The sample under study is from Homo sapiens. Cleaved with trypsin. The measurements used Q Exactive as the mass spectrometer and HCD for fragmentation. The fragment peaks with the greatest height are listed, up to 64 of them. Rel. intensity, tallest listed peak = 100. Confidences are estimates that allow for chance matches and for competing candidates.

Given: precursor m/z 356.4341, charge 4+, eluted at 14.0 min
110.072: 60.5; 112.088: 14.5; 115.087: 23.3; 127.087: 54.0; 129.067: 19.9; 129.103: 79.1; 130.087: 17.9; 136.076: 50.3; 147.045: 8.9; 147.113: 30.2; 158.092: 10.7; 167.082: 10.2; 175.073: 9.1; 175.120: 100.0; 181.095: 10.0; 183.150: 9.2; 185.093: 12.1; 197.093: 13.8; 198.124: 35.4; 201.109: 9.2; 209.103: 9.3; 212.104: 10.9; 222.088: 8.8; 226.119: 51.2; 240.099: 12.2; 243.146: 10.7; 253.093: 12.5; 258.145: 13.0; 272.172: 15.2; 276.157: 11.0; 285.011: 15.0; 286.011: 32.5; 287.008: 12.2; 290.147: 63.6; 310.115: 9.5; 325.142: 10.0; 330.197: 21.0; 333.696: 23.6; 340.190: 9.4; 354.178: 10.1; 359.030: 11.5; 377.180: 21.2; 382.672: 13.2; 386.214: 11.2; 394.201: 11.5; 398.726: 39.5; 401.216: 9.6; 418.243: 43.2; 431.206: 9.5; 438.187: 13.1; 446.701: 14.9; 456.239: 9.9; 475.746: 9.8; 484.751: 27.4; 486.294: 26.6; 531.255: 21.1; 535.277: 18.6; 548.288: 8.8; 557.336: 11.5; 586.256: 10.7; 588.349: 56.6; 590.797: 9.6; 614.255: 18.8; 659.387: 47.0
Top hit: PQQTGDHAGIKDR (0.99)
Elemental formula: C58H95N21O21
Intensity explained: 52%
Cleavages seen: 11 of 12
Neutral mass: 1421.707 Da
Order not fixed by the main ion series: P1-Q2
Fragment ions: 110.072 -> H immonium, 112.088 -> R-NH3 immonium, 129.067 -> AG internal, 158.092 -> y1-NH3+, 175.120 -> y1+, 198.124 -> a2+, 201.109 -> y3-NH3++, 209.103 -> HA internal, 226.119 -> b2+, 253.093 -> DH internal, 290.147 -> y2+, 310.115 -> GDH internal, 330.197 -> y6++, 354.178 -> b3+, 382.672 -> b7++, 398.726 -> y7++, 401.216 -> y3-NH3+, 418.243 -> y3+, 438.187 -> b9-NH3++, 446.701 -> b9++, 456.239 -> y8++, 475.746 -> y9-H2O++, 484.751 -> y9++, 535.277 -> y10++, 588.349 -> y5+, 590.797 -> y11-NH3++, 659.387 -> y6+